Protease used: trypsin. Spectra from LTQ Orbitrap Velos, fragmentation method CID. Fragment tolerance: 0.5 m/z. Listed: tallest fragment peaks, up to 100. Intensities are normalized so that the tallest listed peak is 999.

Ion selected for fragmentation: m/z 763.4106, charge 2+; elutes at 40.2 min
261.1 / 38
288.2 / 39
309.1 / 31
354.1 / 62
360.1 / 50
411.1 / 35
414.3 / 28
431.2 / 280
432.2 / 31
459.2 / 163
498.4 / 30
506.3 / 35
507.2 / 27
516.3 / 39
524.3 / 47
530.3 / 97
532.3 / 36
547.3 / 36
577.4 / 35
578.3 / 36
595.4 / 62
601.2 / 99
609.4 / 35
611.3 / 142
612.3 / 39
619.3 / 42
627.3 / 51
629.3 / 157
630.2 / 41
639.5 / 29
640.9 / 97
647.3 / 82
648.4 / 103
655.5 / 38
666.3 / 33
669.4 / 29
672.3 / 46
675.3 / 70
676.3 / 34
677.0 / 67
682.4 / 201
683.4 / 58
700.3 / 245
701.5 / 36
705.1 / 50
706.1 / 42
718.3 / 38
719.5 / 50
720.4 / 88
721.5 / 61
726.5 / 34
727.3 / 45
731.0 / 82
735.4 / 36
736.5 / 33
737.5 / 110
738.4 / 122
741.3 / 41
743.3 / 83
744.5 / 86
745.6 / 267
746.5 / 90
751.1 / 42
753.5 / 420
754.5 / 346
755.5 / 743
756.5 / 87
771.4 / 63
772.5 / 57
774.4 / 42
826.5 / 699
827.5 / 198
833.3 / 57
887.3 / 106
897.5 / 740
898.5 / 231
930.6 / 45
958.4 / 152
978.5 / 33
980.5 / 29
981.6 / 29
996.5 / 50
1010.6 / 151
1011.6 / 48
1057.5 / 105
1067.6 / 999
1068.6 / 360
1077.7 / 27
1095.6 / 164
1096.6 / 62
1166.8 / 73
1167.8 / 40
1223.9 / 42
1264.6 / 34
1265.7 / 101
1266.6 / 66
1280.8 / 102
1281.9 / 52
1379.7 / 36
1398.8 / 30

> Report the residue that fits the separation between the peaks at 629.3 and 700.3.
The step is 71.0; alanine (A) has residue mass 71.0 and matches it.

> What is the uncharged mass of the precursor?
1524.807 Da; that is (m/z − 1.00728) times 2.

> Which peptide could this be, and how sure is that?
C(pam)AGGVGLAAPQVGLNK
How sure: 0.99

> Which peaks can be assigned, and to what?
* 261.1 = y2
* 360.1 = b4
* 431.2 = y4
* 432.2 = y4 13C
* 459.2 = b5
* 498.4 = b6-H2O
* 516.3 = b6
* 530.3 = y5
* 601.2 = a7
* 611.3 = b7-H2O
* 629.3 = b7
* 630.2 = b7 13C
* 640.9 = y14++
* 672.3 = a8
* 682.4 = b8-H2O
* 683.4 = b8-H2O 13C
* 700.3 = b8
* 737.5 = y7-H2O
* 738.4 = y7-NH3
* 755.5 = y7
* 756.5 = y7 13C
* 771.4 = b9
* 826.5 = y8
* 827.5 = y8 13C
* 897.5 = y9
* 898.5 = y9 13C
* 978.5 = b11-H2O
* 996.5 = b11
* 1010.6 = y10
* 1011.6 = y10 13C
* 1067.6 = y11
* 1068.6 = y11 13C
* 1095.6 = b12
* 1096.6 = b12 13C
* 1166.8 = y12
* 1167.8 = y12 13C
* 1265.7 = b14
* 1266.6 = b14 13C
* 1280.8 = y14
* 1281.9 = y14 13C
* 1379.7 = b15

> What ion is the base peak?
m/z 1067.6, ion y11, the last 11 residues (GLAAPQVGLNK), charge 1+.

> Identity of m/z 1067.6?
At m/z 1067.6 the ion is y11, which denotes the last 11 residues (GLAAPQVGLNK), charge 1+.

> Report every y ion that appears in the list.
y2, y4, y5, y7, y8, y9, y10, y11, y12 and y14.